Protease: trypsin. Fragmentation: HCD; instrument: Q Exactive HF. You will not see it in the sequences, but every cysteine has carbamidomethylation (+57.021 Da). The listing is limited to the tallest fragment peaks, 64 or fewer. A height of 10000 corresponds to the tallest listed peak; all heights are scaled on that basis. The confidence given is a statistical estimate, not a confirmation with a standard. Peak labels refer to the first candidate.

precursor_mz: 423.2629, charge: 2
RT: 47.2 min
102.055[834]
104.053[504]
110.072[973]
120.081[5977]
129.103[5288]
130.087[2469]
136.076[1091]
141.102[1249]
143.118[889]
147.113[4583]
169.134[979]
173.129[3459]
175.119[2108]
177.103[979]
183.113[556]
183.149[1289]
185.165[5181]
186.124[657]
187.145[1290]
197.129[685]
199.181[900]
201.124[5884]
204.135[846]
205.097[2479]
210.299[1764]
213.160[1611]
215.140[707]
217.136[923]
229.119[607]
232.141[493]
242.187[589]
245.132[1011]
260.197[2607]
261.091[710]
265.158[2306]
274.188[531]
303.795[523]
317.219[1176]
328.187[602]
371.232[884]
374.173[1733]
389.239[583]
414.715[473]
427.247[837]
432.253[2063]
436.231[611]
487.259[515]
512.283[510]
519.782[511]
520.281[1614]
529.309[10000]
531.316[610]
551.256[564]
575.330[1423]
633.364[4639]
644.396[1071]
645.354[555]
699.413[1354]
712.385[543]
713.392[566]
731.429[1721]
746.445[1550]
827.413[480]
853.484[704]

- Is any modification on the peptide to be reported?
  No, there is none to report.

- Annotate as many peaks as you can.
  {"y1 +K": 147.11, "y2 +L": 260.20, "y3 +E": 389.24, "y4 +M": 520.28, "y5 +L": 633.36, "y6 +L": 746.45, "b2 +VL": 213.16, "b6": 699.41, "y1-H2O": 129.10, "y1-NH3": 130.09, "y2-H2O": 242.19, "y3-H2O": 371.23, "a2": 185.17, "int(LME)": 374.17, "int(LLME)": 487.26, "E immonium": 102.06, "M immonium": 104.05}

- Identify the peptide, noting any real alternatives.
  VLLMELK
Est. probability: 0.99
Other possibilities: none close

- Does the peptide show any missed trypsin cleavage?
  None present.

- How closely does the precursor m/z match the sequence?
  We calculate m/z 423.2619, so the error is +2.4 ppm.

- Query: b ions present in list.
  b2 and b6.